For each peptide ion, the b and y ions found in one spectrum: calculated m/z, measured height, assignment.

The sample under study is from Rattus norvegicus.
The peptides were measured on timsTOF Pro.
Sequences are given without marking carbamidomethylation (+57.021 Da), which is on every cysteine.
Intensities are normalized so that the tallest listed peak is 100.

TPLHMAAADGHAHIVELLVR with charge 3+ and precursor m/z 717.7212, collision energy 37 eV
449.251 67 b4+
580.291 48 b5+
728.466 88 y6+
750.918 50 y14++
786.436 100 y15++
841.551 80 y7+
851.956 40 y16++
920.486 80 y17++
1102.510 20 b11+
1173.547 48 b12+

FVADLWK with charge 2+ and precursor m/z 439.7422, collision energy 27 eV
247.144 32 b2+
333.192 44 y2+
433.208 23 b4+
446.276 32 y3+
561.303 35 y4+
632.340 100 y5+
731.409 36 y6+

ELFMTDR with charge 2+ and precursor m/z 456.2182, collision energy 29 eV
243.134 26 b2+
290.146 19 y2+
391.194 39 y3+
522.234 23 y4+
669.302 100 y5+
737.317 11 b6+
782.387 15 y6+